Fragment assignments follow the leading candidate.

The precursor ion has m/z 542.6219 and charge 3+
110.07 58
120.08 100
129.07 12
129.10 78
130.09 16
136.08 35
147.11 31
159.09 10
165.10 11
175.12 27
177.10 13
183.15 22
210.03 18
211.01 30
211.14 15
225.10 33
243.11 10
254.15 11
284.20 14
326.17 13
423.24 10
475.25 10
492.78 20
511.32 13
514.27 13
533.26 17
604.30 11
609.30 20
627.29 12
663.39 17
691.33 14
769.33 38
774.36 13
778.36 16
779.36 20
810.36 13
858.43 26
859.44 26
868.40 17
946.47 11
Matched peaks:
y1 +R 175.12
y3 +TF 423.24
y5 +AD 609.30
y6 +C(cam) 769.33
y7 +V 868.40
int. ALV 284.20
Imm-F 120.08
Imm-Y 136.08
Peptide call: KGYKPALVC(cam)ADTFR
Est. probability: 90%
Modified residues: carbamidomethylation on C9
Chemical formula: C73H116N20O20S
Calculated mass: 1624.8395 Da
Mass error: +2.7 ppm
Backbone bonds with an ion: 5 of 13
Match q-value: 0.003
Stretches of unproven order: K1-L7, A10-D11, T12-F13
Looks chimeric with: GFGHVEFASSEEAQK (3+, m/z 541.59): y1 147.11, y4 475.25, y5 604.30, b6 627.29, y6 691.33, b7 774.36

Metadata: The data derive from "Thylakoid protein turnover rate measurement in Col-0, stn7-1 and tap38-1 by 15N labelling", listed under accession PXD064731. Sample source (organism): Arabidopsis thaliana. The sample: strain: Col-0; genotype: wild type; treatment: 15N metabolic labelling. The digestion used trypsin. Fragment spectra were generated by HCD and measured on Orbitrap Exploris 240.